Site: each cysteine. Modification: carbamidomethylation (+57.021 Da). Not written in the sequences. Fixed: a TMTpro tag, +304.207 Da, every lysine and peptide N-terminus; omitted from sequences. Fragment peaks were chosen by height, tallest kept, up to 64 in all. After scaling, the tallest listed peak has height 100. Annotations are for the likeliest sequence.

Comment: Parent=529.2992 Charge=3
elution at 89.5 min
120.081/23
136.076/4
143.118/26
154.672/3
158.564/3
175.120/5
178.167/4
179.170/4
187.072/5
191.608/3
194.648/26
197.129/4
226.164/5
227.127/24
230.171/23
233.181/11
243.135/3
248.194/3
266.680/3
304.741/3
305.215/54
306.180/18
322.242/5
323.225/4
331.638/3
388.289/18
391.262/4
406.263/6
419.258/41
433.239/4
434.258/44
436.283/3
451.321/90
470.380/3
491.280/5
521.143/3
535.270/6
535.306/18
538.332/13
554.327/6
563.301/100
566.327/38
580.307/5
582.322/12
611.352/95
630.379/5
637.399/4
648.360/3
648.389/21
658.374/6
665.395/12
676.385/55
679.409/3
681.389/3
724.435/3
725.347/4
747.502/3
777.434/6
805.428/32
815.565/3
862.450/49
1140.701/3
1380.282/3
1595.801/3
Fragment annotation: 451.32: y1 +K, 226.16: y1^2, 611.35: y2 +C, 306.18: y2^2, 724.44: y3 +I, 434.26: b1 +E, 563.30: b2 +E, 676.39: b3 +L, 805.43: b4 +E, 862.45: b5 +G, 658.37: b3-H2O, 406.26: a1, 535.31: a2, 648.39: a3, 777.43: a4, 187.07: internal EG, 243.14: internal EL, 305.22: intact tag
Assignment: EELEGICK (0.99)
Mods: only the fixed ones | Protein: Spliceosome associated factor 3, U4/U6 recycling protein (Sart3, D3ZAS8) | Location: 831-838 | Taxon: Rattus norvegicus | Observed mass: 1584.876 Da

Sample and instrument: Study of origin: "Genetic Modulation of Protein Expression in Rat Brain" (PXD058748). Derived from Rattus norvegicus. Sample conditions: material: whole brain. Enzyme used for proteolysis: trypsin. Mass spectrometer: Orbitrap Fusion. Fragmentation method: HCD.